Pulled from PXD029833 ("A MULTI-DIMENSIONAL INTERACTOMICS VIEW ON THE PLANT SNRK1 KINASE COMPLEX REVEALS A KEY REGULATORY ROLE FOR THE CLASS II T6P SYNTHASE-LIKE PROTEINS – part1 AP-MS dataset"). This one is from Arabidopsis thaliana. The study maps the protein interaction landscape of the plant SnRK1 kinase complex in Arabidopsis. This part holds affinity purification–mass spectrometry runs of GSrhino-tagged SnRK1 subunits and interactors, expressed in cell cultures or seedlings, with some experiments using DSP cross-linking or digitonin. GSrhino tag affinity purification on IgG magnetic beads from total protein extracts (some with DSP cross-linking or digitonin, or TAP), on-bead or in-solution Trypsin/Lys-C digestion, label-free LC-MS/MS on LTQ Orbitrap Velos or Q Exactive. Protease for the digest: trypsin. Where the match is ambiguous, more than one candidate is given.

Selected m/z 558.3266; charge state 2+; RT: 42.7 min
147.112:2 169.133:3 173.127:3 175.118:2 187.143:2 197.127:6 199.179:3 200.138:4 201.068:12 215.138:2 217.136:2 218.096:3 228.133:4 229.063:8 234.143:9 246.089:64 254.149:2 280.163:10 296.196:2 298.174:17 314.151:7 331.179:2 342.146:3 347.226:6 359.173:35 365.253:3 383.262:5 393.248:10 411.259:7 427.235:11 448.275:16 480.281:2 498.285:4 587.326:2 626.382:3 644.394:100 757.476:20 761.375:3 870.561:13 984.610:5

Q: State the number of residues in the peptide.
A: It contains 10 residues.

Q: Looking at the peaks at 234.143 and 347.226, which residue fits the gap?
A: The gap is 113.083, which matches leucine or isoleucine (L/I), residue mass 113.084.

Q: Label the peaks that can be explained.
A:
y1: 147.112
y2: 234.143
y3: 347.226
y4: 448.275
y6: 644.394
y7: 757.476
y8: 870.561
y9: 984.610
b2: 246.089
b3: 359.173
y6-18: 626.382
b2-17: 229.063
b3-17: 342.146
a2: 218.096
a3: 331.179
int(PV-28): 169.133
int(TI-28): 187.143
int(PV): 197.127
int(NL-28): 200.138
int(TI): 215.138
int(NL): 228.133
int(PVT-18): 280.163
int(PVT): 298.174
int(IPVT): 411.259

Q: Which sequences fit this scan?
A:
1. MNLIPVTISK, 99%

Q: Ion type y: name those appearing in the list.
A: y1, y2, y3, y4, y6, y7, y8 and y9.

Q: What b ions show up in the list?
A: b2 and b3.

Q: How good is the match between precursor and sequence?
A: Theoretical m/z = 558.3283, thus error = -3.0 ppm.

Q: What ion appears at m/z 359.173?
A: m/z 359.173, ion b3, the first 3 residues (MNL), charge 1+.